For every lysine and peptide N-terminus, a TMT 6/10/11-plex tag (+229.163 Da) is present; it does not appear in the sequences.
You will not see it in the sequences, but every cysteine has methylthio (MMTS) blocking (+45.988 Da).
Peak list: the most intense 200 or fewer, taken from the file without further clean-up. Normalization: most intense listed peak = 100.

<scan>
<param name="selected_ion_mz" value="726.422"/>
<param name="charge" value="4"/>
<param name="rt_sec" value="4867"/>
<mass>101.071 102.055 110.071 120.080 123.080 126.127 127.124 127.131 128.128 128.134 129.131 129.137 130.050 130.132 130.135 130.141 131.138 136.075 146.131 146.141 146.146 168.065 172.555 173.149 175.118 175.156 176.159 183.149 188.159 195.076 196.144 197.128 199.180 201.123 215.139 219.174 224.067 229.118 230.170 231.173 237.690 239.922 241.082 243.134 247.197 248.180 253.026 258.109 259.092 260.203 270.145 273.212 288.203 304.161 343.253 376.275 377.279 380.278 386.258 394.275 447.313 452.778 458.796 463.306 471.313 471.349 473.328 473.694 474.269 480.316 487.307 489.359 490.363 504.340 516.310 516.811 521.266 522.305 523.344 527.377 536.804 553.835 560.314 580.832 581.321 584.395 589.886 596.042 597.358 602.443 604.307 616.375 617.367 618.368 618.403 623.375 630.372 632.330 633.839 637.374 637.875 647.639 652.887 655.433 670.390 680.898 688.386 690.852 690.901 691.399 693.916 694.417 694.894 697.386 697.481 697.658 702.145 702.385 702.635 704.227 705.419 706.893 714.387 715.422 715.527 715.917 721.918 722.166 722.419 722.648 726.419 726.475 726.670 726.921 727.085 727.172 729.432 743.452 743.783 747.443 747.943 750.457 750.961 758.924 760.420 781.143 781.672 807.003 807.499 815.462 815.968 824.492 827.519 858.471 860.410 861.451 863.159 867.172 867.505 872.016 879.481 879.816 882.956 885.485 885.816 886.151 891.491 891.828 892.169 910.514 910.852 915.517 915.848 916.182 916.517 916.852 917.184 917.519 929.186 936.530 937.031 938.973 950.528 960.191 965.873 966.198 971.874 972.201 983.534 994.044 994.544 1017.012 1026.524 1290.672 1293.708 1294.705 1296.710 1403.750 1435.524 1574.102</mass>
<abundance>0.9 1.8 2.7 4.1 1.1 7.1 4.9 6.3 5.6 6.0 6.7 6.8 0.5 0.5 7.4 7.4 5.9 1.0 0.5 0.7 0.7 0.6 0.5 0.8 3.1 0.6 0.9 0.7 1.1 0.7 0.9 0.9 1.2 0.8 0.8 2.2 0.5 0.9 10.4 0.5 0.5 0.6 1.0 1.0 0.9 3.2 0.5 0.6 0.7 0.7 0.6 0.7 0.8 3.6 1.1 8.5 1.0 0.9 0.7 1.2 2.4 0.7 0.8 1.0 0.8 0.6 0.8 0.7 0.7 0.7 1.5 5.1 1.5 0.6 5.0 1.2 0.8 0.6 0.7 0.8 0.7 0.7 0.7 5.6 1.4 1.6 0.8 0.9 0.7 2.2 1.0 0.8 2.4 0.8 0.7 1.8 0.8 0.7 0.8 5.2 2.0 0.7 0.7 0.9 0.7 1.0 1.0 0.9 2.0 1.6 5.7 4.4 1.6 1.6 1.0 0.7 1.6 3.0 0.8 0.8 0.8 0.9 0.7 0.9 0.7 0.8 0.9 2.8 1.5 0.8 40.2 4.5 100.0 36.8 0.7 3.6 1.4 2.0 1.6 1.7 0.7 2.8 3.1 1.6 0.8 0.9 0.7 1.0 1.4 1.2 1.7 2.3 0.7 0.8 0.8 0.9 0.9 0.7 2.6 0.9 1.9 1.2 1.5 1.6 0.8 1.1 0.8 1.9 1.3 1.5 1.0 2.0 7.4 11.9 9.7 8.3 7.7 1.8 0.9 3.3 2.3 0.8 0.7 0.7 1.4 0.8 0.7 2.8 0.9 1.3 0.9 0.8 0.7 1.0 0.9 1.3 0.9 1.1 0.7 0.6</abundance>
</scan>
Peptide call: SKLEDEILLLEEKLEEER, 0.99
Modified residues: only the fixed ones | Formula: C120[13C]12H223N26[15N]3O42 | Share of listed intensity explained: 62% | Species: Mus musculus
Peak identities:
m/z 102.055: imm. E
m/z 126.127: reporter ion
m/z 127.124: reporter ion
m/z 127.131: reporter ion
m/z 128.128: reporter ion
m/z 128.134: reporter ion
m/z 129.131: reporter ion
m/z 129.137: reporter ion
m/z 130.132: reporter ion
m/z 130.135: reporter ion
m/z 130.141: reporter ion
m/z 131.138: reporter ion
m/z 175.118: y1
m/z 230.170: cleaved tag
m/z 231.173: cleaved tag isotope
m/z 304.161: y2
m/z 394.275: b3++
m/z 458.796: b4++
m/z 516.310: b5++
m/z 516.811: b5++ isotope
m/z 580.832: b6++
m/z 581.321: y7++
m/z 637.374: b7++
m/z 637.875: b7++ isotope
m/z 693.916: b8++
m/z 694.417: b8++ isotope
m/z 702.385: y9++
m/z 715.422: internal KLED
m/z 721.918: parent-H2O++++
m/z 722.166: parent-NH3++++
m/z 722.419: parent-NH3++++ isotope
m/z 726.419: parent++++
m/z 726.670: parent++++ isotope
m/z 726.921: parent++++ 2nd isotope
m/z 727.172: parent++++ 3rd isotope
m/z 729.432: internal LEEK
m/z 743.452: b13+++
m/z 743.783: b13+++ isotope
m/z 750.457: b9++
m/z 750.961: b9++ isotope
m/z 758.924: y10++
m/z 781.143: b14+++
m/z 807.003: b10++
m/z 807.499: b10++ isotope
m/z 815.462: y11++
m/z 815.968: y11++ isotope
m/z 867.172: b16+++
m/z 872.016: y12++
m/z 936.530: y13++
m/z 937.031: y13++ isotope
m/z 994.044: y14++
m/z 994.544: y14++ isotope
m/z 1290.672: y8
m/z 1403.750: y9

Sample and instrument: This one is from Mus musculus. Sample conditions: strain: C57BL/6J; material: quadriceps muscle; extract: TiO2 phosphopeptide enrichment (acetyl-lysine flow-through); sex: female; mixed groups: young, aged, aged + Corylin, pooled reference. Cleaved with trypsin. These spectra were measured on Orbitrap Fusion Lumos.